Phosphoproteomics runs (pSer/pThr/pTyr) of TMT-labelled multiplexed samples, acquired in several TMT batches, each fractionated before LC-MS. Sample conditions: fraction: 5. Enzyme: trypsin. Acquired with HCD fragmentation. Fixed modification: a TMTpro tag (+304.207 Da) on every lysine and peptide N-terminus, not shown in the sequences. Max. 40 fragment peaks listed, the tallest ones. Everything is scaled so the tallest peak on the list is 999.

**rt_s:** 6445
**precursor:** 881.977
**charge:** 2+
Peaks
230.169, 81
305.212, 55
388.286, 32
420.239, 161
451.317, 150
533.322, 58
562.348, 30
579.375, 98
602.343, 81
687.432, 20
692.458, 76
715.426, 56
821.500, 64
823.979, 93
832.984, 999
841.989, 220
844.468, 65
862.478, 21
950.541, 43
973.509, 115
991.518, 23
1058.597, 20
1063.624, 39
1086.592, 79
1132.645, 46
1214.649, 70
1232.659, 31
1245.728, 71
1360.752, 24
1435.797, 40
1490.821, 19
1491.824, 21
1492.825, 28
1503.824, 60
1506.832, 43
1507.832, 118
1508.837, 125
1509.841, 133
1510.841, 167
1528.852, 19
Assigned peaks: 451.317 y1, 579.375 y2, 692.458 y3, 821.500 y4, 950.541 y5, 1063.624 y6, 420.239 b1, 533.322 b2, 562.348 y2-NH3, 1132.645 y7-H3PO4, 1245.728 y8-H3PO4, 602.343 b3-H3PO4, 715.426 b4-H3PO4, 844.468 b5-H3PO4, 973.509 b6-H3PO4, 1086.592 b7-H3PO4, 1214.649 b8-H3PO4, 832.984 parent-H3PO4^2+, 305.212 tag ion
Likeliest peptide: DLS[+79.9663]LEEIQK (confidence 99%)
PTMs: phosphorylation on S3
Elemental formula: C62[13C]14H130N13[15N]4O27P
Calculated mass: 1761.9411 Da
Matched intensity: 64%
Bonds covered: 8 of 8
Stretches of unproven order: none